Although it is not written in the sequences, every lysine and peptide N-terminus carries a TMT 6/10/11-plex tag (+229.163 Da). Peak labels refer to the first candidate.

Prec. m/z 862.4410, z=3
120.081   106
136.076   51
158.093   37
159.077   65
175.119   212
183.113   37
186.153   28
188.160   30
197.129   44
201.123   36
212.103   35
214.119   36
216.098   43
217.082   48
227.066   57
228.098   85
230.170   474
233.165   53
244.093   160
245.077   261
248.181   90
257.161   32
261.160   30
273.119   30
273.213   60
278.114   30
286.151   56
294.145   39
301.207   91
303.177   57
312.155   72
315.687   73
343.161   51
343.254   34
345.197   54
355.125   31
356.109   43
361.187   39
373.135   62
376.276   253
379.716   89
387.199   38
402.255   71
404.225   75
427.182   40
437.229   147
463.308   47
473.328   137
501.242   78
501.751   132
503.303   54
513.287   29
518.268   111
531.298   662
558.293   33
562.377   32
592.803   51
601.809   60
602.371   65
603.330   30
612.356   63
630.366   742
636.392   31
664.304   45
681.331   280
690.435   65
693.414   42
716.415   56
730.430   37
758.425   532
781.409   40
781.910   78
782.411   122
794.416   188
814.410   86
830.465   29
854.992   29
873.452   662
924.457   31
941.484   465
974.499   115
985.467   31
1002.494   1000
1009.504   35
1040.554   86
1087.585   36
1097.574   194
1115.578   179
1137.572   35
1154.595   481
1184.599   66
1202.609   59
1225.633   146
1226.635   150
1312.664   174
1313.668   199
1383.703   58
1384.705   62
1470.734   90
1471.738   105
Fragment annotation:
F immonium	120.081
Y immonium	136.076
y1-NH3	158.093
int SA	159.077
y1	175.119
int IS-H2O	183.113
int IS	201.123
int GGV	214.119
int NT	216.098
int DE-CO	217.082
int DE-H2O	227.066
cleaved tag	230.170
int FI-CO	233.165
int QD	244.093
int DE	245.077
int FI	261.160
int SAGG	273.119
a1	273.213
int YN	278.114
y2-NH3	286.151
b1	301.207
y2	303.177
int VQD	343.161
int QDE-H2O	355.125
int GGVF	361.187
int QDE	373.135
y3-NH3	387.199
b2	402.255
y3	404.225
y4-NH3	501.242
a3	503.303
b3-H2O	513.287
y4	518.268
b3	531.298
a4	602.371
b4-H2O	612.356
b4	630.366
y5-NH3	664.304
y5	681.331
a5	730.430
b5	758.425
y6	794.416
b6	873.452
y7-NH3	924.457
y7	941.484
a7	974.499
b7-NH3	985.467
b7	1002.494
y8	1040.554
a8	1087.585
y9	1097.574
b8	1115.578
y10-NH3	1137.572
y10	1154.595
b9-H2O	1184.599
b9	1202.609
y11	1225.633
y11 M+1	1226.635
y12	1312.664
y12 M+1	1313.668
y13	1383.703
y13 M+1	1384.705
y14	1470.734
y14 M+1	1471.738
Plausible peptides:
1. ATEVQDEISASAGGVFIYNTQR (confidence 99%)
Chemical formula: C109[13C]4H178N29[15N]O39
Calculated mass: 2584.2972 Da
Matched intensity: 81%
Bonds covered: 21 of 21
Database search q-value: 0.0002
Source protein: Carboxypeptidase (Dmel\CG31823, Q8IP31)
Protein positions: 250-271
Protein's organism: Drosophila melanogaster

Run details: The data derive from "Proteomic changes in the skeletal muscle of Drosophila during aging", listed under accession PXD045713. The sample derives from Drosophila melanogaster. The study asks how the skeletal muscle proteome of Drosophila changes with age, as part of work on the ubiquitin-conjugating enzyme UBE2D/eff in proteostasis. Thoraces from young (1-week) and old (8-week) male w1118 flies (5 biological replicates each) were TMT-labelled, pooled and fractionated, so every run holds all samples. Sample conditions: run type: fraction series; strain: w1118; material: thorax (skeletal muscle), male; mixed conditions: age 1 week and 8 weeks; fraction: 13. Protease for the digest: trypsin. MS/MS on Orbitrap Fusion, fragmentation by HCD.